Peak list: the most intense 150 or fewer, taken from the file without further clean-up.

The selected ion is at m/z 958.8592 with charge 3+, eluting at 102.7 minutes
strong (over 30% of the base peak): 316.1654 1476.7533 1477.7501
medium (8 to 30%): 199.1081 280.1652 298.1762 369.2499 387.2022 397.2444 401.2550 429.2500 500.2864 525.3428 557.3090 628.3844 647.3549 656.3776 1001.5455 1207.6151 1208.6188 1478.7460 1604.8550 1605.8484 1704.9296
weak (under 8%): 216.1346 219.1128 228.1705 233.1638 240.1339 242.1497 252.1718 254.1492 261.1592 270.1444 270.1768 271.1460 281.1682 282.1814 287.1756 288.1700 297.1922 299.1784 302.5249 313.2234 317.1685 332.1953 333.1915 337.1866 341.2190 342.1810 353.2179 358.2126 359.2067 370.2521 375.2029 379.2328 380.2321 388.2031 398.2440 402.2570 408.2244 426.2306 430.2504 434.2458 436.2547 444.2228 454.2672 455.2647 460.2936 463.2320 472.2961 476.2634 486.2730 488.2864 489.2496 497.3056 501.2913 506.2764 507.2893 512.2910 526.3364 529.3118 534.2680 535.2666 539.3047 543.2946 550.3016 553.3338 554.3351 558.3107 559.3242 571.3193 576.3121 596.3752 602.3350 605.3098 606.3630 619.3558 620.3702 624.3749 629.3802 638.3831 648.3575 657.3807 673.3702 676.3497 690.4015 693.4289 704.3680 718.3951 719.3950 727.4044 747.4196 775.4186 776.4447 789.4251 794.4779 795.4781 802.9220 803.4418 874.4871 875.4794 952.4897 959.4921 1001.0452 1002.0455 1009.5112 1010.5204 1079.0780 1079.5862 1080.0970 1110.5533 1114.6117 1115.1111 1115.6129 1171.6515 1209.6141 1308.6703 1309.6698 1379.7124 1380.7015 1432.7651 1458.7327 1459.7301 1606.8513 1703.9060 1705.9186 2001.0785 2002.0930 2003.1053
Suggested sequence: FAPAFLAGVPTVVKPATPTGYLAEAMVR, probability 99%
Modified residues: none
Formula: C135H212N32O35S
Precursor error: +1.5 ppm
Matched intensity: 77%
Cleavages seen: 21 of 27
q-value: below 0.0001
Stretches of unproven order: F1-A2, P10-V12, A25-R28
Peaks accounted for:
  199.1081 int. PT
  219.1128 b2
  228.1705 int. VK
  233.1638 int. FL-CO
  240.1339 int. APA
  242.1497 int. LAG
  254.1492 int. GVP
  261.1592 int. FL
  270.1444 int. PAT
  271.1460 int. PAT iso1
  280.1652 int. VPT-H2O
  281.1682 int. VPT-H2O iso1
  288.1700 a3
  297.1922 int. KPA
  298.1762 int. VPT
  299.1784 int. VPT iso1
  316.1654 b3
  317.1685 b3 iso1
  332.1953 int. AFL
  341.2190 int. LAGV
  359.2067 a4
  387.2022 b4
  388.2031 b4 iso1
  397.2444 int. VPTV
  398.2440 int. VPTV iso1
  429.2500 int. PAFL
  430.2504 int. PAFL iso1
  476.2634 y4
  500.2864 int. PAFLA
  501.2913 int. PAFLA iso1
  506.2764 a5
  525.3428 int. PTVVK
  534.2680 b5
  535.2666 b5 iso1
  557.3090 int. PAFLAG
  558.3107 int. PAFLAG iso1
  605.3098 y5
  619.3558 a6
  647.3549 b6
  648.3575 b6 iso1
  676.3497 y6
  690.4015 a7
  718.3951 b7
  719.3950 b7 iso1
  747.4196 a8
  775.4186 b8
  789.4251 y7
  802.9220 y15 2+
  874.4871 b9
  952.4897 y8
  1001.0452 y19 2+
  1001.5455 y19 2+ iso1
  1002.0455 y19 2+ iso2
  1009.5112 y9
  1010.5204 y9 iso1
  1079.0780 y21 2+
  1110.5533 y10
  1114.6117 y22 2+
  1115.1111 y22 2+ iso1
  1115.6129 y22 2+ iso2
  1171.6515 b12
  1207.6151 y11
  1208.6188 y11 iso1
  1209.6141 y11 iso2
  1308.6703 y12
  1309.6698 y12 iso1
  1379.7124 y13
  1458.7327 y14-H2O
  1459.7301 y14-NH3
  1476.7533 y14
  1477.7501 y14 iso1
  1478.7460 y14 iso2
  1604.8550 y15
  1605.8484 y15 iso1
  1606.8513 y15 iso2
  1703.9060 y16
  2001.0785 y19
  2002.0930 y19 iso1
  2003.1053 y19 iso2

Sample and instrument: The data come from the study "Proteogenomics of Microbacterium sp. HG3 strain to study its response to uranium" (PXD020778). The sample was sourced from Microbacterium sp. Sample details: strain: HG3. enzyme=trypsin. MS used: Q Exactive HF.